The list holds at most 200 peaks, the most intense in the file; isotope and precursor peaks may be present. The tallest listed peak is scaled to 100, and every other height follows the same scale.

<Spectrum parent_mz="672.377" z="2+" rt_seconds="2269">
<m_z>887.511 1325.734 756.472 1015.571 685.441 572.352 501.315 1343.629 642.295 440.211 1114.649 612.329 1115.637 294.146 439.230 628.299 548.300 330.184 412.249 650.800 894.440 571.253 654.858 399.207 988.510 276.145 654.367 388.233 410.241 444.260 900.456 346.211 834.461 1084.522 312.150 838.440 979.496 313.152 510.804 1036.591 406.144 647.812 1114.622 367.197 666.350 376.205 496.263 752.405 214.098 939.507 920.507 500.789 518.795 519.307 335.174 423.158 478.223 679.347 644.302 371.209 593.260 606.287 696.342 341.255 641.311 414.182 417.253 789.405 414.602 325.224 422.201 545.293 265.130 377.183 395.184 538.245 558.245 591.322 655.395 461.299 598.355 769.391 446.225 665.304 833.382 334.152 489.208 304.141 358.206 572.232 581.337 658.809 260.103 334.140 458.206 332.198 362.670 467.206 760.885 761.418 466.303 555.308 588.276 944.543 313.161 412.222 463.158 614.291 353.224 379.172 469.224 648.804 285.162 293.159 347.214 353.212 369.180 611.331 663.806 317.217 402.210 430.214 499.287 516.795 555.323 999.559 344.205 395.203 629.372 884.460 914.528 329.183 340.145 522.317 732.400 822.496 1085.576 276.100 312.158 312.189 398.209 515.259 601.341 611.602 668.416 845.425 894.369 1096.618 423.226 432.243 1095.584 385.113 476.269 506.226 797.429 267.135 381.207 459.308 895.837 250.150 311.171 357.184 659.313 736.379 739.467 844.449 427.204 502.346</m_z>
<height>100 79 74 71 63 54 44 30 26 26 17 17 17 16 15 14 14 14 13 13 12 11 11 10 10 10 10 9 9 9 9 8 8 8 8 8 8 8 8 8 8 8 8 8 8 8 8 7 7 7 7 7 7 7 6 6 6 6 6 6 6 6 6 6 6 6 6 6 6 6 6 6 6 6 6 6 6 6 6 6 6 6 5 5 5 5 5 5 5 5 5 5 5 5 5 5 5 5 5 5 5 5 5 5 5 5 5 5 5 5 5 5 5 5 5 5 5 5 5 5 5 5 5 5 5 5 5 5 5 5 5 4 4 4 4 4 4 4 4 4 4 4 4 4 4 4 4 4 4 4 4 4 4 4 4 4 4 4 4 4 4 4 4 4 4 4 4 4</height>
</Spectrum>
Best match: QTVQMALALNVR (secure, 99%)
Modifications: none
Monoisotopic mass: 1342.7391 Da
Share of listed intensity explained: 36%
Bonds covered: 8 of 11
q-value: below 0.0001
Protein: Carbamoyl phosphate synthase large chain (carB, Q9A4D6)
Residues: 824-835
Organism: Caulobacter vibrioides
Stretches of unproven order: Q1-T2, N10-R12
Peak labels: b3-18 311.171, b3-17 312.158, b3 329.183, y3-17 371.209, y3 388.233, internal VQMA 430.214, b4-18 439.230, b4-17 440.211, y8^2+ 444.260, y4 501.315, y5-17 555.323, b5-17 571.253, y5 572.352, b5 588.276, b6-18 641.311, b6-17 642.295, y6-17 668.416, y6 685.441, y7 756.472, y8 887.511, b9-17 939.507, y9 1015.571, y10 1114.649

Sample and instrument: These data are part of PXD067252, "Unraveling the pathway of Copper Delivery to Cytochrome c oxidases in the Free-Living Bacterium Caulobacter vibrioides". The sample is from Caulobacter vibrioides NA1000. Sample conditions: strain: NA1000; material: whole cells. The digest was prepared with trypsin. Instrument for these spectra: timsTOF Pro.